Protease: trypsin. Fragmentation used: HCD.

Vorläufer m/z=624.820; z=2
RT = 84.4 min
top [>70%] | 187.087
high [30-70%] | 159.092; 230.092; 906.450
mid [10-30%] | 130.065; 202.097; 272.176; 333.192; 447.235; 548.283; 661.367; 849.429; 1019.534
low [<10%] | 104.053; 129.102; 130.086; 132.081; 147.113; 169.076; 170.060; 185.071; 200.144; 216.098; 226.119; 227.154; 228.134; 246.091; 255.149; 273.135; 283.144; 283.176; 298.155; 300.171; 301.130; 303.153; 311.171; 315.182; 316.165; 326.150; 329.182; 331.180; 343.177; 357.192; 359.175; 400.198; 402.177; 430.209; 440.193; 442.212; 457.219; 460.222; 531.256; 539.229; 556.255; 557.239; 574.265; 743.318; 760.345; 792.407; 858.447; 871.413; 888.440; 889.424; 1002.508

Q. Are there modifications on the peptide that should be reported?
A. Yes. The peptide carries the following: carbamylation on the N-terminus.

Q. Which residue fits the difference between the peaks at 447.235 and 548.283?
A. A residue mass of 101.048, that of threonine (T), matches the observed gap of 101.048.

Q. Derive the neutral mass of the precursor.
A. 1247.625 Da, the result of (m/z minus 1.00728) times 2.

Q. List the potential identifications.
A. [Carbamyl]-WLGGMLTNWK
Probability correct: 0.85

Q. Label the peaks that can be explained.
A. 104.05: Imm-M; 129.10: y1-H2O+; 130.09: y1-NH3+; 147.11: y1+; 159.09: Imm-W; 202.10: a1+; 216.10: internal TN; 228.13: internal LGG; 230.09: b1+; 246.09: internal GGM; 273.14: internal NW-CO; 301.13: internal NW; 311.17: internal LTN-H2O; 315.18: a2+; 316.17: y2-NH3+; 329.18: internal LTN; 333.19: y2+; 343.18: b2+; 359.18: internal LGGM; 400.20: b3+; 402.18: internal TNW; 430.21: y3-NH3+; 447.24: y3+; 457.22: b4+; 460.22: internal MLTN; 531.26: y4-NH3+; 548.28: y4+; 661.37: y5+; 792.41: y6+; 849.43: y7+; 888.44: y8-H2O+; 889.42: y8-NH3+; 906.45: y8+; 1002.51: y9-NH3+; 1019.53: y9+

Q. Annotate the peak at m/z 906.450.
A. The signal at m/z 906.450 corresponds to y8+, namely the last 8 residues (GGMLTNWK), charge 1+.